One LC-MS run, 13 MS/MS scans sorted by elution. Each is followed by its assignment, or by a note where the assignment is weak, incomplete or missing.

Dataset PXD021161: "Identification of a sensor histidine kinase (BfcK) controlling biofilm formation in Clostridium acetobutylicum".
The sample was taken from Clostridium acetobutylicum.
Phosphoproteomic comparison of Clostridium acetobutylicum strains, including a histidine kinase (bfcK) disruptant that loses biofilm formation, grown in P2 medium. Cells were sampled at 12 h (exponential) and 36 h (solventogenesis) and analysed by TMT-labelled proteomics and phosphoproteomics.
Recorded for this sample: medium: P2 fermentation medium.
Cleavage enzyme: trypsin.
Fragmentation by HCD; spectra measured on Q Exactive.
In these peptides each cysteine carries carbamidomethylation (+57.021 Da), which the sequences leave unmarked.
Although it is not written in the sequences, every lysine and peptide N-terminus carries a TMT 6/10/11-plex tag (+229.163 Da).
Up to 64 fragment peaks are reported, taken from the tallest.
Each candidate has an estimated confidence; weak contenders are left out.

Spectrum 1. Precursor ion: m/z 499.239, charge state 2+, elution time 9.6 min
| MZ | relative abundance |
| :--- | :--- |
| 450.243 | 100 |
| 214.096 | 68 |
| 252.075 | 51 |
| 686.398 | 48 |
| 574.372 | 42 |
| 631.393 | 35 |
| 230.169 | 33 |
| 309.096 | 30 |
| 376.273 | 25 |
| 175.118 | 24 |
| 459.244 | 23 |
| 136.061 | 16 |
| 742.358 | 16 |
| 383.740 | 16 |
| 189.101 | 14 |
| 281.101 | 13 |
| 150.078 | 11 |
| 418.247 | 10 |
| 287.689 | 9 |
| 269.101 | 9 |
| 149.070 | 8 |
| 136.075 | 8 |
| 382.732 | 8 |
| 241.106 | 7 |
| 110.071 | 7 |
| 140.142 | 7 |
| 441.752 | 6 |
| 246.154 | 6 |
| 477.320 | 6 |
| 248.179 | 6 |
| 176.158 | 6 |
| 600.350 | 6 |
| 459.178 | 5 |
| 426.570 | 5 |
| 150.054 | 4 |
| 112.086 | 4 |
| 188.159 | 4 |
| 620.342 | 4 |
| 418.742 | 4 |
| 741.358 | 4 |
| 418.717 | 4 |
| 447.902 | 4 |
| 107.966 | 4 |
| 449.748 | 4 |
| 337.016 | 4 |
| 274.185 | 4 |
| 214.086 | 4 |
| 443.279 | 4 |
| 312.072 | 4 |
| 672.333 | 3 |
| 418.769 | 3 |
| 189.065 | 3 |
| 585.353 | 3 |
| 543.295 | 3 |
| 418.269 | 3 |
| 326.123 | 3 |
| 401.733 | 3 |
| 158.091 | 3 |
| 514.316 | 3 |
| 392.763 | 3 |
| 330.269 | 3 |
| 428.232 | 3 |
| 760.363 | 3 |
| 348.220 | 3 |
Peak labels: -
Peptide candidates: unidentified

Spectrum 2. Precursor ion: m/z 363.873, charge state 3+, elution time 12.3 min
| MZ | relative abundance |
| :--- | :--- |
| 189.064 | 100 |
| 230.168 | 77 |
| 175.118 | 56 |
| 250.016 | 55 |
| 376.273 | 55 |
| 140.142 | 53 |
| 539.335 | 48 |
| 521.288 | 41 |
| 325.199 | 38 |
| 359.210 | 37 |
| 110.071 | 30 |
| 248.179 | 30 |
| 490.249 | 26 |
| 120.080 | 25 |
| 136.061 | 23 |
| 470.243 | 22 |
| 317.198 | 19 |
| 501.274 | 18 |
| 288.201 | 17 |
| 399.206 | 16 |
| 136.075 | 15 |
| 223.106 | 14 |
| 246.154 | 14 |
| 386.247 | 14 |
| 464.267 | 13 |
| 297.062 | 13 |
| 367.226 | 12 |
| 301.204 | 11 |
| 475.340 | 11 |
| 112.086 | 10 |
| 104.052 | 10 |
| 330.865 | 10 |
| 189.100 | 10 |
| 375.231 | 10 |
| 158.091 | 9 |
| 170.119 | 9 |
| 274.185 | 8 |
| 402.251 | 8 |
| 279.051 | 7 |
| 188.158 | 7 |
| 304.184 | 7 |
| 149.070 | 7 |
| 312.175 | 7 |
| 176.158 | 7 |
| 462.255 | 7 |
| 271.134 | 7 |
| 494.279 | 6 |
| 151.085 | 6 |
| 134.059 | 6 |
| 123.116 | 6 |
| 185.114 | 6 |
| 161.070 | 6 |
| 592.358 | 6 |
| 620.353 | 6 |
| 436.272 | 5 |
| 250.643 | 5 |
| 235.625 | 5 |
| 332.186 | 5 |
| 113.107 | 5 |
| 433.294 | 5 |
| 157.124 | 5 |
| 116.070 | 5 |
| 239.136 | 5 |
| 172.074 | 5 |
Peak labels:
mz,ion
175.118,y1
312.175,y2
399.206,y3
470.243,y4
235.625,y4++
301.204,b1
464.267,b2
521.288,b3
620.353,b4
158.091,y1-NH3
436.272,a2
592.358,a4
110.071,imm(H)
112.086,imm(R-NH3)
136.075,imm(Y)
230.168,intact tag
Peptide candidates: {"AYGVASHR": 0.95}
Chemical formula: C45[13C]4H77N14[15N]O13
Bonds covered: 7 of 7
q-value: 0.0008
Order not shown by the fragments: none

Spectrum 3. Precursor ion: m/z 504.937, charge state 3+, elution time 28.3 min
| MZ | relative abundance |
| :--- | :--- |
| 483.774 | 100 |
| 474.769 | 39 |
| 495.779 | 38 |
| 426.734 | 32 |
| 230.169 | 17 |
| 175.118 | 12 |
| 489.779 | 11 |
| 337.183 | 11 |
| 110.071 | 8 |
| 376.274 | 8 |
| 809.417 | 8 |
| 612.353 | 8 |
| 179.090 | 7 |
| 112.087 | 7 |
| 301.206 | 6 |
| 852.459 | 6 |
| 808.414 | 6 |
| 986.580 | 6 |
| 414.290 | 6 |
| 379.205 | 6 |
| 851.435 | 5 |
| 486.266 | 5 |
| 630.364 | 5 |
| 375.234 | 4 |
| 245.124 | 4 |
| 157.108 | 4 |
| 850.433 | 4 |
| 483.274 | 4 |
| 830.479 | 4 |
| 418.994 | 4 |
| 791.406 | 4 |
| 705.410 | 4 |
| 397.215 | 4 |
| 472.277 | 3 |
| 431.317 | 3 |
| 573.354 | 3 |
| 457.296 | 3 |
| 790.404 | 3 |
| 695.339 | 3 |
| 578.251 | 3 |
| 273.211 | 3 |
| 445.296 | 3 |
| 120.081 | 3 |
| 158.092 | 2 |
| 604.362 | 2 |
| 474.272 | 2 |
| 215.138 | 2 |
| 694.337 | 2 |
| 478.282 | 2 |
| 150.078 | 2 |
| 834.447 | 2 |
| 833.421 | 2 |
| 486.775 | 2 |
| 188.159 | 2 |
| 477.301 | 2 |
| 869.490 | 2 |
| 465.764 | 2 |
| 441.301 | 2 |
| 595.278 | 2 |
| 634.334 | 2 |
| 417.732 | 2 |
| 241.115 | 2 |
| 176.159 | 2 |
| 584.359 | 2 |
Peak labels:
mz,ion
376.274,y1
457.296,b2
604.362,b3
705.410,b4
445.296,y2-H3PO4
573.354,y3-H3PO4
472.277,precursor-H3PO4+++
110.071,imm(H)
120.081,imm(F)
230.169,intact tag
Peptide candidates: {"NIFTHQS[Phospho]K": 0.85, "none of these": 0.15}
Chemical formula: C59[13C]8H108N15[15N]2O20P
Bonds covered: 4 of 7
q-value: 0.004
Order not shown by the fragments: N1-I2, H5-S7

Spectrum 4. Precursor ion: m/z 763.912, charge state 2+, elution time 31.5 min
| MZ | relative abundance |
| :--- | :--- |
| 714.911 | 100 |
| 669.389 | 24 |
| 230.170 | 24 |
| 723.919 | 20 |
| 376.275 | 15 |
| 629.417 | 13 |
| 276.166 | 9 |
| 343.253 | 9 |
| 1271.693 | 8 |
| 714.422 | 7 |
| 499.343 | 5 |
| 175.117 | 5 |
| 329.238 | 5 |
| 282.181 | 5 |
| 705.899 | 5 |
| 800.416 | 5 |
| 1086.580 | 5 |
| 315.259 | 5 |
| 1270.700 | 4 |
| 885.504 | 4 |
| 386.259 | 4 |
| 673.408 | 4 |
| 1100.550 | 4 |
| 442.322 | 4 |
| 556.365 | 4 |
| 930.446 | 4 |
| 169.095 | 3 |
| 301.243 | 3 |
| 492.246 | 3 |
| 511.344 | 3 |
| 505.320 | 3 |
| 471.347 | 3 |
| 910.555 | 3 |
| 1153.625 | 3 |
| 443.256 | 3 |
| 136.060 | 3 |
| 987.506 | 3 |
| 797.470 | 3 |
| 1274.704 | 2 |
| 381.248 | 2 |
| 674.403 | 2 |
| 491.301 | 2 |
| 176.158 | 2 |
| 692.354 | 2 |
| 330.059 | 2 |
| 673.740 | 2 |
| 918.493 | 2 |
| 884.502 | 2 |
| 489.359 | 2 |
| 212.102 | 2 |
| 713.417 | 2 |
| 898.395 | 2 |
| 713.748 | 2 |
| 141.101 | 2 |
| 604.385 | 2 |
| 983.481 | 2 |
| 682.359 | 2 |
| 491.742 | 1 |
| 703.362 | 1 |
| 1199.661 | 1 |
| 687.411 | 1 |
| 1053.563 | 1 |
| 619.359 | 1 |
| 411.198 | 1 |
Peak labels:
mz,ion
376.275,y1
629.417,y4
918.493,y6
343.253,b1
442.322,b2
898.395,b5
987.506,y7-H3PO4
1086.580,y8-H3PO4
511.344,b3-H3PO4
800.416,b5-H3PO4
1053.563,b8-H3PO4
315.259,a1
714.911,precursor-H3PO4++
230.170,intact tag
Peptide candidates: {"IVS[Phospho]CEPGVK": 0.45, "none of these": 0.55}

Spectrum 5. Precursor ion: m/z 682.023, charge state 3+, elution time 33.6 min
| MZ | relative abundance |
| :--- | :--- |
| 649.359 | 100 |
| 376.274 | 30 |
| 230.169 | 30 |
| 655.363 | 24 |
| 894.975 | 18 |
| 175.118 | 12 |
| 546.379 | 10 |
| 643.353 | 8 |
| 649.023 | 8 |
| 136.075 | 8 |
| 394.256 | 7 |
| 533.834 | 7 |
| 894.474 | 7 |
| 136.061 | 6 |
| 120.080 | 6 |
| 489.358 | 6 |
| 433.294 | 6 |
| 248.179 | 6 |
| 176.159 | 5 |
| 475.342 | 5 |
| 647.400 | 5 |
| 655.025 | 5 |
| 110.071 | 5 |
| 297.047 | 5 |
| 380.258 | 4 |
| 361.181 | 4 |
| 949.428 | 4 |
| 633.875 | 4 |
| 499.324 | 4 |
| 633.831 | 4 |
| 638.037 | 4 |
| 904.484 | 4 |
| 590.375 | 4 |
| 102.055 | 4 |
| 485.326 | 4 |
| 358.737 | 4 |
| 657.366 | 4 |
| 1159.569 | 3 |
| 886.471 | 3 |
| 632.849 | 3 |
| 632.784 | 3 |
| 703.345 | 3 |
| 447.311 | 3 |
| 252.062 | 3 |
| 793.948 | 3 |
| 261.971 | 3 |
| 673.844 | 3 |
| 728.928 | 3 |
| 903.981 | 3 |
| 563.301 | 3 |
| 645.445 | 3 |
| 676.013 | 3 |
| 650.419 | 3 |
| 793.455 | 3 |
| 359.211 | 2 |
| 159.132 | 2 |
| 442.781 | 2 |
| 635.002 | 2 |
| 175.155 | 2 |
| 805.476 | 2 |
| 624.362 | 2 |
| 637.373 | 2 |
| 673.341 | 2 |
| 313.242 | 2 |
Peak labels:
mz,ion
175.118,y1
361.181,y3
359.211,b1
358.737,b2++
394.256,b3++
442.781,b4++
499.324,b5++
949.428,y8-H3PO4
1159.569,y10-H3PO4
533.834,b6-H3PO4++
590.375,b7-H3PO4++
647.400,b8-H3PO4++
728.928,b9-H3PO4++
793.455,b10-H3PO4++
649.359,precursor-H3PO4+++
676.013,precursor-H2O+++
102.055,imm(E)
136.075,imm(Y)
230.169,intact tag
Peptide candidates: {"EKAPIS[Phospho]INYEGER": 0.99}
Chemical formula: C81[13C]8H145N20[15N]2O30P
Bonds covered: 7 of 12
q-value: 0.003
Order not shown by the fragments: S6-E10, G11-E12

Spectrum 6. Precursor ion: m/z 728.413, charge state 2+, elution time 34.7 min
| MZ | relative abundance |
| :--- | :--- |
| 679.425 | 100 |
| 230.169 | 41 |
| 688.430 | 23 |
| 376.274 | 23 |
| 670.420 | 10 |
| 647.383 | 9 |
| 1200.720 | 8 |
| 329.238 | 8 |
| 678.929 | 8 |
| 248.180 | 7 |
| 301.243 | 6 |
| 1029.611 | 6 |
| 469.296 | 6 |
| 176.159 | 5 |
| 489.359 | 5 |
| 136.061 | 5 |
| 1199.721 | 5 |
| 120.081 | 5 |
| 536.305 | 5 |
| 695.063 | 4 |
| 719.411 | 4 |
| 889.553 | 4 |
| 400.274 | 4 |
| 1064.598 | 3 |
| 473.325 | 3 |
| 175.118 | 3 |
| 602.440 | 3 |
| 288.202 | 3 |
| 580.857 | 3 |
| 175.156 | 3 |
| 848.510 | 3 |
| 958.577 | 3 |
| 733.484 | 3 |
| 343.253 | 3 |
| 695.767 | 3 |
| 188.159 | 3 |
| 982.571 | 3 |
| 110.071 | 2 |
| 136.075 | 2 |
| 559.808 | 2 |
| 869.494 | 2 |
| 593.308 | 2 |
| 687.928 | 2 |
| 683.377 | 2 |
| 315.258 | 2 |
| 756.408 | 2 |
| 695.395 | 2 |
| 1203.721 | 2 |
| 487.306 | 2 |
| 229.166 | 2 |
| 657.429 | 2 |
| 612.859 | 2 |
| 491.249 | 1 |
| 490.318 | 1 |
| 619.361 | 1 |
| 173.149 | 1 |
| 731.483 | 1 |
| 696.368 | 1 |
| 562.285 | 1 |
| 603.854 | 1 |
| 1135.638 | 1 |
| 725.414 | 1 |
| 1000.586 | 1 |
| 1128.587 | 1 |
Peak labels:
mz,ion
376.274,y1
489.359,y2
602.440,y3
731.483,y4
889.553,y6
329.238,b1
400.274,b2
958.577,y7-H3PO4
1029.611,y8-H3PO4
469.296,b3-H3PO4
756.408,b6-H3PO4
869.494,b7-H3PO4
982.571,b8-H3PO4
301.243,a1
679.425,precursor-H3PO4++
719.411,precursor-H2O++
230.169,intact tag
Peptide candidates: {"VAS[Phospho]GTEIIK": 0.80, "VASGT[Phospho]EIIK": 0.10}
The fragments leave the site open.

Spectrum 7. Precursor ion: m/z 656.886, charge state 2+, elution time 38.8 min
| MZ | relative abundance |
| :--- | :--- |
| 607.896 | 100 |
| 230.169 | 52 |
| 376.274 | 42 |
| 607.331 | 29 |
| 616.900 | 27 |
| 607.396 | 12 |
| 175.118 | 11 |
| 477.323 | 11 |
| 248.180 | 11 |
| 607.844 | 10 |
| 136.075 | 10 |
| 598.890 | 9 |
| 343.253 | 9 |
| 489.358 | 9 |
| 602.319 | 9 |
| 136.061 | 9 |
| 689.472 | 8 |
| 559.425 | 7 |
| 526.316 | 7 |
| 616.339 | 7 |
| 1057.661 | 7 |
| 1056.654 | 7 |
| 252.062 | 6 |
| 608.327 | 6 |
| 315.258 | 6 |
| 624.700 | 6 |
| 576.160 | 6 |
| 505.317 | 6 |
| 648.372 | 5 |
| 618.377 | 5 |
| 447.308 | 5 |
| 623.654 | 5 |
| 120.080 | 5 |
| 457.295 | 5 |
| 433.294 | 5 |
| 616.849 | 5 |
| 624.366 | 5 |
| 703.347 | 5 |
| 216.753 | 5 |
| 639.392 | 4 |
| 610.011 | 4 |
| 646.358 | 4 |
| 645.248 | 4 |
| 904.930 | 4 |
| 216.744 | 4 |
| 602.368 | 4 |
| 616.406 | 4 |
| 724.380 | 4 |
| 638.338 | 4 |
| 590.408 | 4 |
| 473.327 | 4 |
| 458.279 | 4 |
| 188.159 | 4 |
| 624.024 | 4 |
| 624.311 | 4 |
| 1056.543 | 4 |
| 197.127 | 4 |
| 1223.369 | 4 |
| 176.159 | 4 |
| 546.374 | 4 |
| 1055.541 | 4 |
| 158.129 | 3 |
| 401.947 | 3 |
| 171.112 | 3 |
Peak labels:
mz,ion
376.274,y1
477.323,y2
590.408,y3
689.472,y4
343.253,b1
457.295,b2
526.316,b3-H3PO4
315.258,a1
607.896,precursor-H3PO4++
648.372,precursor-NH3++
230.169,intact tag
Peptide candidates: {"INS[Phospho]VLTK": 0.85, "none of these": 0.15}
Chemical formula: C50[13C]8H104N11[15N]2O18P
Bonds covered: 6 of 6
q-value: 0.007
Order not shown by the fragments: none

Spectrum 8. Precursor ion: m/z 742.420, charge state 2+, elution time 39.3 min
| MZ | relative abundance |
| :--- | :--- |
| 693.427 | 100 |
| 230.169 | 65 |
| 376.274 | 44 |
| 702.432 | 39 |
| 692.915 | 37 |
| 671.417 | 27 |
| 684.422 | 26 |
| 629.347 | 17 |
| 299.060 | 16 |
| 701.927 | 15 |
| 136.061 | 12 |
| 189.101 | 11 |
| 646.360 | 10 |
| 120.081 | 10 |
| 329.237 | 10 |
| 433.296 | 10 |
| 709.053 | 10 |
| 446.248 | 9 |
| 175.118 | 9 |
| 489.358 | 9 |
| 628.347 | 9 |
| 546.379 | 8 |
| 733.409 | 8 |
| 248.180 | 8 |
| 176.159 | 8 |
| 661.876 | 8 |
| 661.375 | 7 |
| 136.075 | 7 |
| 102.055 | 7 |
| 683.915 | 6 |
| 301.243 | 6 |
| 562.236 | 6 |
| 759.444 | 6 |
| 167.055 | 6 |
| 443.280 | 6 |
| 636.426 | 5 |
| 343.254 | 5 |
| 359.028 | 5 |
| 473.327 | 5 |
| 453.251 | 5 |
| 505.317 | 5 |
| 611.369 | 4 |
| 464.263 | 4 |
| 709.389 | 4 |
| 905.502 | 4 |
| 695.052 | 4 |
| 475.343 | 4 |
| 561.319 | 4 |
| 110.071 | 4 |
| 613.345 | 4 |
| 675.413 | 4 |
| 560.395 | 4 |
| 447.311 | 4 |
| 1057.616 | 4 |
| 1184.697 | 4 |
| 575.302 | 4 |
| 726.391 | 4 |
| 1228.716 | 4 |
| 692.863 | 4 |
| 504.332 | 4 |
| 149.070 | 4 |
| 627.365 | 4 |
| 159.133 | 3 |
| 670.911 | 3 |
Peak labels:
mz,ion
376.274,y1
433.296,y2
546.379,y3
329.237,b1
443.280,b2
1057.616,y8-H3PO4
613.345,b4-H3PO4
301.243,a1
693.427,precursor-H3PO4++
733.409,precursor-H2O++
230.169,intact tag
Peptide candidates: {"VNTS[Phospho]NILGK": 0.35, "VNT[Phospho]SNILGK": 0.30, "none of these": 0.35}
The fragments leave the site open.

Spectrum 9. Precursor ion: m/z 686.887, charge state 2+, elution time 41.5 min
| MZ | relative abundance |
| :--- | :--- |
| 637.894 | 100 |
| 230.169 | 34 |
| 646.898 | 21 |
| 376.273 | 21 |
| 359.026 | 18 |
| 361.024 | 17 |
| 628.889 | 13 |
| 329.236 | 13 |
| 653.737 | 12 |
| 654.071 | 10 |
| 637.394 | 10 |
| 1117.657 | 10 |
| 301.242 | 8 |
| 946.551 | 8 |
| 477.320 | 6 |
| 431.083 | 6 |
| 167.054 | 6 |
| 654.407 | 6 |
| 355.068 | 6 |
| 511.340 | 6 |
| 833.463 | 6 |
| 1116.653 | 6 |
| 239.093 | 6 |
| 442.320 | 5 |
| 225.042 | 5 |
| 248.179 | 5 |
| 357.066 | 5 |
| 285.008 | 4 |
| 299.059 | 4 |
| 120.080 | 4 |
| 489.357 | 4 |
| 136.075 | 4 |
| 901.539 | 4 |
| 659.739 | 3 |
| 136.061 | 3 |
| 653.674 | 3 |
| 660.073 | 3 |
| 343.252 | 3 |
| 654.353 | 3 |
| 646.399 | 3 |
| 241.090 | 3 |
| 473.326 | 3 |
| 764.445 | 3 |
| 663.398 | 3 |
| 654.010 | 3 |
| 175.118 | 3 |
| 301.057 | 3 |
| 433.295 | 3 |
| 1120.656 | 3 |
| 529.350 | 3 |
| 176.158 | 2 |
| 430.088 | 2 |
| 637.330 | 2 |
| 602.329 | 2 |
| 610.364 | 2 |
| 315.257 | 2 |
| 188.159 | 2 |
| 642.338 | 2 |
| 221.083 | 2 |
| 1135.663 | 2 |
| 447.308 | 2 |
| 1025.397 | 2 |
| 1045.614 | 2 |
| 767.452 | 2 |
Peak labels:
mz,ion
376.273,y1
477.320,y2
663.398,y3
764.445,y4
329.236,b1
442.320,b2
833.463,y5-H3PO4
946.551,y6-H3PO4
511.340,b3-H3PO4
301.242,a1
637.894,precursor-H3PO4++
230.169,intact tag
Peptide candidates: {"VIS[Phospho]TWTK": 0.85, "VIST[Phospho]WTK": 0.05}
The fragments leave the site open.
Chemical formula: C55[13C]8H104N11[15N]2O18P
Bonds covered: 6 of 6
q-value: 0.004
Order not shown by the fragments: none

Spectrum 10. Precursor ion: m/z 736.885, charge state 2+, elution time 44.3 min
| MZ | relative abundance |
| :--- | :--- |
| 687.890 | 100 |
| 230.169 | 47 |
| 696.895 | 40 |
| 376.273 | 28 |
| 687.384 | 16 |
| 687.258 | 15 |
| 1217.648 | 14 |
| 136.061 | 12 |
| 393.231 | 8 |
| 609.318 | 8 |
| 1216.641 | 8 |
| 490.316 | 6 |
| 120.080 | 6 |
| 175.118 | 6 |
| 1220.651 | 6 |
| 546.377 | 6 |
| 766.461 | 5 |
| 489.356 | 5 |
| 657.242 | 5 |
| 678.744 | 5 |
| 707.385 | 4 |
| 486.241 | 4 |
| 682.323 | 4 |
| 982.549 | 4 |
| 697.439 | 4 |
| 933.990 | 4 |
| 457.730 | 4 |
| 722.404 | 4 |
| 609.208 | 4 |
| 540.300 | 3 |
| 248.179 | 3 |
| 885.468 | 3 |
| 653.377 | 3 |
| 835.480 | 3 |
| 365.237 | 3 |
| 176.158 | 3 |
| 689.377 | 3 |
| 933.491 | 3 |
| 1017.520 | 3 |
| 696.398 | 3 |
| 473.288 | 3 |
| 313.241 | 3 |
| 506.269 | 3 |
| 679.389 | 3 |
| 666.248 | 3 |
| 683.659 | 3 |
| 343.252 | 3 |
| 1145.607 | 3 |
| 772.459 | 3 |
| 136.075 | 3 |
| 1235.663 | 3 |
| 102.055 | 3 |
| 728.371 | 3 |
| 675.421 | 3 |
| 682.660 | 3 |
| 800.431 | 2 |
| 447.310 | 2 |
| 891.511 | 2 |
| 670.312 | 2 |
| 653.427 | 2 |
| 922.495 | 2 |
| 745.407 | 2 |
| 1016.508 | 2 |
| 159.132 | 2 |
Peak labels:
mz,ion
376.273,y1
490.316,y2
653.377,y3
766.461,y4
393.231,b1
540.300,b2
473.288,y2-NH3
835.480,y5-H3PO4
982.549,y6-H3PO4
609.318,b3-H3PO4
722.404,b4-H3PO4
885.468,b5-H3PO4
365.237,a1
687.890,precursor-H3PO4++
728.371,precursor-NH3++
120.080,imm(F)
136.075,imm(Y)
230.169,intact tag
Peptide candidates: {"YFS[Phospho]LYNK": 0.95}
Chemical formula: C62[13C]8H104N11[15N]2O19P
Bonds covered: 6 of 6
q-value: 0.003
Order not shown by the fragments: none

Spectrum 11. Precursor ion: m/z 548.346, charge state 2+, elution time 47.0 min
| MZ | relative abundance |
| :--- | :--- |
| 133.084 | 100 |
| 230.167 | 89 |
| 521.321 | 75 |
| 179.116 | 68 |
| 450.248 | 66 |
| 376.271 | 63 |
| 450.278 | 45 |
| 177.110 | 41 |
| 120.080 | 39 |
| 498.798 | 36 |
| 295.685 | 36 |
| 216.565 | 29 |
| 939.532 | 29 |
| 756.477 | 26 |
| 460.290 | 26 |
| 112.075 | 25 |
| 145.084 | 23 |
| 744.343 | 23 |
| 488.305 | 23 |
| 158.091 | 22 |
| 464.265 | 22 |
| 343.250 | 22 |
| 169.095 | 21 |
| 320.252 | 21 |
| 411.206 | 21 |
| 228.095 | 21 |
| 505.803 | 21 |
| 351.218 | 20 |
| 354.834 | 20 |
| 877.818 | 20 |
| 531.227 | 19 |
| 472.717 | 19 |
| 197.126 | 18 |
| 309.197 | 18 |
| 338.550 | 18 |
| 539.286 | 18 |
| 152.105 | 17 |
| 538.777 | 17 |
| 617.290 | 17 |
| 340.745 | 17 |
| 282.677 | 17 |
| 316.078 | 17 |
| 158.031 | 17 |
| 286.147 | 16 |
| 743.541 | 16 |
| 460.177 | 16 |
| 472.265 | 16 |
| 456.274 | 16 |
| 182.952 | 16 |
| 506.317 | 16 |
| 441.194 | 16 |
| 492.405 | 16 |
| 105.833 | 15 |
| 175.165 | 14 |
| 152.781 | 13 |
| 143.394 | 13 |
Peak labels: -
Peptide candidates: no peptide assigned

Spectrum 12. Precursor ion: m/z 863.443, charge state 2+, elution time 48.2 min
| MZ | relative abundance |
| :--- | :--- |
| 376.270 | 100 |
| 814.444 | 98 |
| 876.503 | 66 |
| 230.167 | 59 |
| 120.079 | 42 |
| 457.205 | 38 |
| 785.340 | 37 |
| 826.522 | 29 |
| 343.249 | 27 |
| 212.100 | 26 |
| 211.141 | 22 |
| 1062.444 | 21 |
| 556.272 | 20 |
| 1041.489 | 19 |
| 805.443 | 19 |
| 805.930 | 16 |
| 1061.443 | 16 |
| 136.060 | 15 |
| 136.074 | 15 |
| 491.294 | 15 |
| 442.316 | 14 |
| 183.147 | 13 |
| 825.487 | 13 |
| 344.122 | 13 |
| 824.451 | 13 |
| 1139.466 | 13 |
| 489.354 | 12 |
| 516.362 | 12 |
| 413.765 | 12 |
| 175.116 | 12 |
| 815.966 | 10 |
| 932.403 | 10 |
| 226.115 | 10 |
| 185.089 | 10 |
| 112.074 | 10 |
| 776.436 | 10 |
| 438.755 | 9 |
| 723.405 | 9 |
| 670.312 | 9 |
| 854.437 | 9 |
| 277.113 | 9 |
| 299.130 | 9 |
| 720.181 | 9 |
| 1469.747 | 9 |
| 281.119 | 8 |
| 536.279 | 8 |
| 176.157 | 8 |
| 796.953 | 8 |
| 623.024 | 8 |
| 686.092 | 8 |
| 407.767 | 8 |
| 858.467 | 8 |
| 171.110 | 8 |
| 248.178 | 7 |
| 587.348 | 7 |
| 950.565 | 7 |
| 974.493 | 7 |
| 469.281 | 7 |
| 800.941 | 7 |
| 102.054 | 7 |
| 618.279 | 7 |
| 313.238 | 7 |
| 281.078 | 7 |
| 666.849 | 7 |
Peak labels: -
Peptide candidates: no reliable match

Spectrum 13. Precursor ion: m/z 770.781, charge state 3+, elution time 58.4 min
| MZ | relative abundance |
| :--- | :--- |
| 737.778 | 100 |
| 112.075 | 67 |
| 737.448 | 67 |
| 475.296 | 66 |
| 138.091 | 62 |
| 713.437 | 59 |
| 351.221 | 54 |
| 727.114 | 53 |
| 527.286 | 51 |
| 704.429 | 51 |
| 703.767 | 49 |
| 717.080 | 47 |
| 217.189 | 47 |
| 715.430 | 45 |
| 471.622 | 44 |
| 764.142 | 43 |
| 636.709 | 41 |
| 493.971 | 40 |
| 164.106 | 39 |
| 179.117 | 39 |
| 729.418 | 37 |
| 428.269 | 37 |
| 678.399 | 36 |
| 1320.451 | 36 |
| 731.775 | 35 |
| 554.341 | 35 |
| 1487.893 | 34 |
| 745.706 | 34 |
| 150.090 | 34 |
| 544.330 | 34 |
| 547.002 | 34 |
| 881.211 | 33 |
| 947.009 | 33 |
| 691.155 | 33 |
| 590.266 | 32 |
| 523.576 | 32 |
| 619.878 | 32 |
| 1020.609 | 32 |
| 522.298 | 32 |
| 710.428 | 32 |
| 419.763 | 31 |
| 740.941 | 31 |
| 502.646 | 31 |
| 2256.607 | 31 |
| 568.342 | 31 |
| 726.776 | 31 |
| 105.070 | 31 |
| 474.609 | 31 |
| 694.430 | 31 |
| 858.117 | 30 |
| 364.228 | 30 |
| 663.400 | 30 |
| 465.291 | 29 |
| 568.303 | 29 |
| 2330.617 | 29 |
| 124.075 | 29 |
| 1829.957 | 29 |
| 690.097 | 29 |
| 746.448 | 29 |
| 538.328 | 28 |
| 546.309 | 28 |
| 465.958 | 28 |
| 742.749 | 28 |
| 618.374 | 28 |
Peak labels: -
Peptide candidates: no confident match